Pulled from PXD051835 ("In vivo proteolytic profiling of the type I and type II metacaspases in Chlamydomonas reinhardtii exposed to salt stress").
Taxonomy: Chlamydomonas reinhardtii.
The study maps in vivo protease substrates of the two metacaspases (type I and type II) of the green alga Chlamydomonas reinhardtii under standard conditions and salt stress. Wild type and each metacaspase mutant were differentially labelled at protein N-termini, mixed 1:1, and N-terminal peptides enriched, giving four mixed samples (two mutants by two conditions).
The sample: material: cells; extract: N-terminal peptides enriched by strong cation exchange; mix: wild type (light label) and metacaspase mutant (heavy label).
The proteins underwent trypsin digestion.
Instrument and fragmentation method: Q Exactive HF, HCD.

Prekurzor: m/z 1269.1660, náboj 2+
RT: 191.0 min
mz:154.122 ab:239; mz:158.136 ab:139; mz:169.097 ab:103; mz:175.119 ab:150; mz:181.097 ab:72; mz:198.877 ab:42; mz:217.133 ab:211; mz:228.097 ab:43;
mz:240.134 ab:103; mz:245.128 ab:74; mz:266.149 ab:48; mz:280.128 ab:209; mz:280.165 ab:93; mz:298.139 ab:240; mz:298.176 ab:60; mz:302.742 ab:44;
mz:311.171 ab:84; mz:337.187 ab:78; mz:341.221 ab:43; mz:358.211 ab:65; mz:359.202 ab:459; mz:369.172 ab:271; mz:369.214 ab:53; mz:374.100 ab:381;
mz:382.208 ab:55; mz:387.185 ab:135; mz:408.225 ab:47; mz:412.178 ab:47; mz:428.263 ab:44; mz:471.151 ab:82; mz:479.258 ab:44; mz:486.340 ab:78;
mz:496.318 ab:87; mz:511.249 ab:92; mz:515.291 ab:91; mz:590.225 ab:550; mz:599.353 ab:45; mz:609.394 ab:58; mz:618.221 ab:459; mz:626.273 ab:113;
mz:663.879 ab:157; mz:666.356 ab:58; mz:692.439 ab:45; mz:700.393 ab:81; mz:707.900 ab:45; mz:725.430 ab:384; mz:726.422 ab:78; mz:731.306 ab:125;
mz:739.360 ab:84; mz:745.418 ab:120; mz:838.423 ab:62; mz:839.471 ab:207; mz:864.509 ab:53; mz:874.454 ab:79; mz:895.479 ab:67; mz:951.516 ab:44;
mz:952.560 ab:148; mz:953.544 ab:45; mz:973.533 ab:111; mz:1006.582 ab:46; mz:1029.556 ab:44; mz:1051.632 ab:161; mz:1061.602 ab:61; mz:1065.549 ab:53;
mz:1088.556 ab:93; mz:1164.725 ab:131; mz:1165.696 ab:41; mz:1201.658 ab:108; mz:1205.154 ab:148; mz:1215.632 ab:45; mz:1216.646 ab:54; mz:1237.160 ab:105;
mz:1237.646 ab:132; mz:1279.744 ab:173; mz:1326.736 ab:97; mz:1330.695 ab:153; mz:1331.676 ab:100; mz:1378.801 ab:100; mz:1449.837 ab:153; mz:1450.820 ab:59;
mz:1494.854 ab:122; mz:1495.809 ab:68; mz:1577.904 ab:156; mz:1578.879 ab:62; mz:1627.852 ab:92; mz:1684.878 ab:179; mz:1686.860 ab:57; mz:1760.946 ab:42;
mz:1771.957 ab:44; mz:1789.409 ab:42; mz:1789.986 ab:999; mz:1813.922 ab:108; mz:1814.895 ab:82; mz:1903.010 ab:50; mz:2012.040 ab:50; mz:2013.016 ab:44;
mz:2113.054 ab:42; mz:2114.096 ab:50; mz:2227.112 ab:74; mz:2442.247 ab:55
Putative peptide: QDM(+15.99)PFLPDGAAVDIVLNPLGVPSR (prob. 99%)
Mods: oxidation on M3
Calculated monoisotopic mass: 2536.2996 Da
Mass error: +7.0 ppm
Intensity explained: 41%
Bonds covered: 13 of 23
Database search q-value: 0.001
From protein: DNA-directed RNA polymerase subunit beta C-terminal section (rpoB2, Q8HTL7)
Taxon: Chlamydomonas reinhardtii
Neutral mass: 2536.317 Da
Matched peaks:
175.119  y1+
359.202  y3+
515.291  y5+
725.430  y7+
839.471  y8+
952.560  y9+
1051.632  y10+
1164.725  y11+
1279.744  y12+
1378.801  y13+
1449.837  y14+
1577.904  y16+
1789.986  y18+
895.479  y18++
245.128  y2-NH3+
1771.957  y18-H2O+
374.100  b3-NH3+
471.151  b4-NH3+
618.221  b5-NH3+
731.306  b6-NH3+
1237.160  prec-CH4SO++
358.211  int(PFL)
382.208  int(NPLG)
511.249  int(PDGAAV)